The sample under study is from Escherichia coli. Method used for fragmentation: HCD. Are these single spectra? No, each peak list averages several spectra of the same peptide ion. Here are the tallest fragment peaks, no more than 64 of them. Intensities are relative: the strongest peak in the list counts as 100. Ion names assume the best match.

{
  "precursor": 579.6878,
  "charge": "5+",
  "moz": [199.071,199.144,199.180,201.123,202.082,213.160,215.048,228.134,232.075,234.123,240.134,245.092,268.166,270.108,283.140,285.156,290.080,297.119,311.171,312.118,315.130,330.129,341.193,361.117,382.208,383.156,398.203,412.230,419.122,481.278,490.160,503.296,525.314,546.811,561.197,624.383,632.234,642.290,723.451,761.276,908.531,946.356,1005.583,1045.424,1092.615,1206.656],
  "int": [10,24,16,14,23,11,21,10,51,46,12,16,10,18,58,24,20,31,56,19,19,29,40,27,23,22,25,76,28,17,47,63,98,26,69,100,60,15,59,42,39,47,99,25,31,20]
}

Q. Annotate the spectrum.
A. VV internal 199.144 | NS internal 202.082 | VI internal 213.160 | QV internal 228.134 | b2 232.075 | PGQ internal 283.140 | GQV internal 285.156 | C[Carbamidomethyl]E internal 290.080 | EGQ-H2O internal 297.119 | PVN internal 311.171 | EEA-H2O internal 312.118 | EGQ internal 315.130 | EEA internal 330.129 | y3 341.193 | b3 361.117 | PGQV internal 382.208 | SPVN internal 398.203 | y4 412.230 | C[Carbamidomethyl]EE internal 419.122 | PGQVV internal 481.278 | b4 490.160 | y10++ 503.296 | y5 525.314 | y11++ 546.811 | b5 561.197 | y6 624.383 | b6 632.234 | y7 723.451 | b7 761.276 | y9 908.531 | b9 946.356 | y10 1005.583 | b10 1045.424 | y11 1092.615 | y12 1206.656

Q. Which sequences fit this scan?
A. AC[Carbamidomethyl]EEAAEGQVVSPVNFNSPGQVVIAGHK
ID confidence: almost certain